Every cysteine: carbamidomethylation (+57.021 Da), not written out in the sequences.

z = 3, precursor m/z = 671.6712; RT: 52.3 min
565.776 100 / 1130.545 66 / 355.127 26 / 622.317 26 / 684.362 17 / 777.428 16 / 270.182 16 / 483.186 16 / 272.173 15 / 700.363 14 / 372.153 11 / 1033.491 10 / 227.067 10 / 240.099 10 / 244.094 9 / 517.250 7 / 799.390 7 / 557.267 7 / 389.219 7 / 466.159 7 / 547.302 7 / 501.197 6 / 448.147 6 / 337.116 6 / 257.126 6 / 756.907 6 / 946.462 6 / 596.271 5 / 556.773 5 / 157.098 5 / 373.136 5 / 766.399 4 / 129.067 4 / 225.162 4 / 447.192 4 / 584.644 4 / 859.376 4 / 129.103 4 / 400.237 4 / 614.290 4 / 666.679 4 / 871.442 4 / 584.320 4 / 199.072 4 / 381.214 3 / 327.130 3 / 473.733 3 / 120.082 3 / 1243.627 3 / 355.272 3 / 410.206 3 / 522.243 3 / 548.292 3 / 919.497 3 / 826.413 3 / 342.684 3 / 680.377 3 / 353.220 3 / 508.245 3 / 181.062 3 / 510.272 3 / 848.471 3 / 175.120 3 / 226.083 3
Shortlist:
1. EDQQLGVIPSFN[Deamidated]HFQPR: 99%
Modified residues: deamidation on N12
Molecular formula: C90H133N25O28
Backbone bonds with an ion: 12 of 16
Source protein: Chondroitin sulfate synthase 3 (CHSY3, Q70JA7)
Observed mass: 2011.992 Da
Order not fixed by the main ion series: E1-Q3, G6-V7, F14-Q15
Annotated peaks:
immonium F	120.08
int(GV-CO)	129.10
int(GV)	157.10
y(1)	175.12
b(2)-H2O	227.07
int(DQ)	244.09
int(QQ)	257.13
int(LGV)	270.18
y(2)	272.17
y(5)(2+)	342.68
b(3)-H2O	355.13
int(DQQ)	372.15
b(3)	373.14
int(PSFN[Deamidated])	447.19
y(7)(2+)	473.73
b(4)-H2O	483.19
b(4)	501.20
y(8)-H2O(2+)	508.25
y(8)(2+)	517.25
y(4)	547.30
y(9)-H2O(2+)	556.77
y(9)-NH3(2+)	557.27
y(9)(2+)	565.78
b(5)-H2O	596.27
y(10)(2+)	622.32
y(5)	684.36
y(12)(2+)	700.36
y(13)(2+)	756.91
y(6)	799.39
y(7)	946.46
y(8)	1033.49
y(9)	1130.55
y(10)	1243.63

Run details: Biological source: Homo sapiens. For digestion, trypsin was used. Which fragmentation method? HCD.